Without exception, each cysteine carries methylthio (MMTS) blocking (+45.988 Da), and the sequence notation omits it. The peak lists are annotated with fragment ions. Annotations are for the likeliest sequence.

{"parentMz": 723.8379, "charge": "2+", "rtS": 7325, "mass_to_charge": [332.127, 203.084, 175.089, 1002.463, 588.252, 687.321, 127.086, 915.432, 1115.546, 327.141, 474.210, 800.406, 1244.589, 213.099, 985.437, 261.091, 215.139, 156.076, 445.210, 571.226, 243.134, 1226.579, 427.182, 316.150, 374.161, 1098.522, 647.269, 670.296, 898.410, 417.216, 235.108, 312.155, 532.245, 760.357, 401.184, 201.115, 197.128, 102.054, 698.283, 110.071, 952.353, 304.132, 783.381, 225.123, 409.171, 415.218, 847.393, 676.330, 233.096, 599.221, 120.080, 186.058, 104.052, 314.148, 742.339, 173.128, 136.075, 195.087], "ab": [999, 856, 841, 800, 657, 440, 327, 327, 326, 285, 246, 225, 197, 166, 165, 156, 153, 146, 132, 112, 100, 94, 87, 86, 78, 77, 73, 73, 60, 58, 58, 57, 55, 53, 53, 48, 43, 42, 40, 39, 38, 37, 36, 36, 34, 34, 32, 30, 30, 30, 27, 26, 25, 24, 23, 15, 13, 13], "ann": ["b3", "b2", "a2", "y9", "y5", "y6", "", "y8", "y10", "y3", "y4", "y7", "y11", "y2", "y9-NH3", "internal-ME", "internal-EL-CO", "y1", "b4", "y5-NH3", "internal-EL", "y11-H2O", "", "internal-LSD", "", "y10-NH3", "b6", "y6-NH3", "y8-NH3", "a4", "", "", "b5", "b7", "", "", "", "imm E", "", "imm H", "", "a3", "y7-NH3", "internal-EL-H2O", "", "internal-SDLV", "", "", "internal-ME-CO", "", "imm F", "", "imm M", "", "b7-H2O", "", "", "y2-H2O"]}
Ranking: {"AMELSDLVNFNGH": "99%"}
Error: +0.2 ppm; Explained intensity: 89%; Protein match: Apyrase-2 (apy-2, G4WZX8); Location: 114-126; Observed mass: 1445.661 Da; Termini: one end was not made by the enzyme; Residues whose order the peaks leave open: A1-M2

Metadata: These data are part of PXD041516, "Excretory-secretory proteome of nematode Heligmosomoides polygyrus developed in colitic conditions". The sample originates from Heligmosomoides polygyrus bakeri. The study compares the excretory-secretory proteins of Heligmosomoides polygyrus bakeri fourth-stage larvae, males and females, that developed in mice with dextran sulphate sodium-induced colitis or in untreated control mice. Larvae were collected six days after infection, cultured by sex, and their secreted proteins identified by LC-MS/MS. Recorded for this sample: material: excretory-secretory products; time: L4 stage (6 days post infection). Enzyme: trypsin. Acquisition was done on LTQ Orbitrap Elite.